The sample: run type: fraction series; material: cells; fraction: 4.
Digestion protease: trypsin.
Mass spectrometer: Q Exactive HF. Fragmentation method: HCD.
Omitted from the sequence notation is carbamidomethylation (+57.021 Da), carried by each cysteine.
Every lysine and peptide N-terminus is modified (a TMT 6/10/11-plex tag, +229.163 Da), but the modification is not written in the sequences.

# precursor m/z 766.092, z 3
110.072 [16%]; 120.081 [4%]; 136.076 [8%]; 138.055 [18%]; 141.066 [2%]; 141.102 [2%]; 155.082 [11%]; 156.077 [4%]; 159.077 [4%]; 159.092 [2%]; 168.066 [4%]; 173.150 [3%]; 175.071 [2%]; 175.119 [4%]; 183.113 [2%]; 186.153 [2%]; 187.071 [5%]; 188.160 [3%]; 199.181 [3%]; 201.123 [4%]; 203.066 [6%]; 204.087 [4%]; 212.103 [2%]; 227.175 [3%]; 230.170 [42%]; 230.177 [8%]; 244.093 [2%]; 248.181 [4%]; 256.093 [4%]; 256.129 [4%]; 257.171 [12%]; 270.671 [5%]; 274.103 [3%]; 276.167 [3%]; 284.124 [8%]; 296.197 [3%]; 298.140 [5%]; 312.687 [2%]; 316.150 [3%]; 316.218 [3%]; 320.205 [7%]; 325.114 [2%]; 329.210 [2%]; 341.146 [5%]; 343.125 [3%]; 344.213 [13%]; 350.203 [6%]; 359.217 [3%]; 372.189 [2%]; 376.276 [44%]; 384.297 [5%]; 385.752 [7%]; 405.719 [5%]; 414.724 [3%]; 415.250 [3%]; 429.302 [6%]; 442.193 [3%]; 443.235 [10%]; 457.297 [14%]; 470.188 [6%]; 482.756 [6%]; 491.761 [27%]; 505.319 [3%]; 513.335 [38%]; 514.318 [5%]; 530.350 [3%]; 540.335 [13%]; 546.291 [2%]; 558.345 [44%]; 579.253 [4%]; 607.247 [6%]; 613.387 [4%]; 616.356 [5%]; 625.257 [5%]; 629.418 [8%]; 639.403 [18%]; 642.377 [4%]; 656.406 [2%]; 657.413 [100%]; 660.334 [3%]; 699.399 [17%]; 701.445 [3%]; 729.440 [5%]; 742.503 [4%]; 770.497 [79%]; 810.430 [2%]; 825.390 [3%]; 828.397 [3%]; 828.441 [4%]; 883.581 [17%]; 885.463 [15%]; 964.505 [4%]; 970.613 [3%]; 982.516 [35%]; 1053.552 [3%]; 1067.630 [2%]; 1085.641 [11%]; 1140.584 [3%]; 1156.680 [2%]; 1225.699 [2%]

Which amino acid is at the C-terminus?
Lysine, written K.

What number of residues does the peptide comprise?
18 residues in total.

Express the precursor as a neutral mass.
In daltons, 2295.254, from (m/z − 1.00728) × 3.

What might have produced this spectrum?
NLTVILSDASAPGEGEHK (prob. 0.99)

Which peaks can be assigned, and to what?
110.072 -> H immonium | 141.066 -> int AS-H2O | 155.082 -> int PG | 159.077 -> int AS | 175.071 -> int SD-CO | 183.113 -> int TV-H2O | 187.071 -> int DA | 199.181 -> int IL-CO | 201.123 -> int TV | 203.066 -> int SD | 227.175 -> int IL | 230.170 -> cleaved tag | 244.093 -> int GEG | 256.093 -> int SDA-H2O | 256.129 -> int SAP | 257.171 -> y2++ | 274.103 -> int SDA | 284.124 -> int PGE | 298.140 -> int LSD-H2O | 312.687 -> y3-H2O++ | 316.150 -> int LSD | 316.218 -> a1 | 341.146 -> int PGEG | 344.213 -> b1 | 350.203 -> y4++ | 376.276 -> y1 | 405.719 -> y5-H2O++ | 414.724 -> y5++ | 429.302 -> a2 | 443.235 -> y6++ | 457.297 -> b2 | 470.188 -> int PGEGE | 482.756 -> y7-H2O++ | 491.761 -> y7++ | 513.335 -> y2 | 530.350 -> a3 | 540.335 -> b3-H2O | 558.345 -> b3 | 607.247 -> int PGEGEH | 629.418 -> a4 | 639.403 -> b4-H2O | 642.377 -> y3 | 657.413 -> b4 | 699.399 -> y4 | 742.503 -> a5 | 770.497 -> b5 | 810.430 -> y5-H2O | 828.441 -> y5 | 883.581 -> b6 | 885.463 -> y6 | 964.505 -> y7-H2O | 970.613 -> b7 | 982.516 -> y7 | 1053.552 -> y8 | 1067.630 -> b8-H2O | 1085.641 -> b8 | 1140.584 -> y9 | 1156.680 -> b9 | 1225.699 -> b10-H2O

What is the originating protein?
5'-3' exoribonuclease 2 (XRN2, Q9H0D6), residues 190 to 207.

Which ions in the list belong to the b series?
b1, b2, b3, b4, b5, b6, b7, b8 and b9.

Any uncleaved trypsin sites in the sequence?
Zero missed sites.

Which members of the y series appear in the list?
y1, y2, y3, y4, y5, y6, y7, y8 and y9.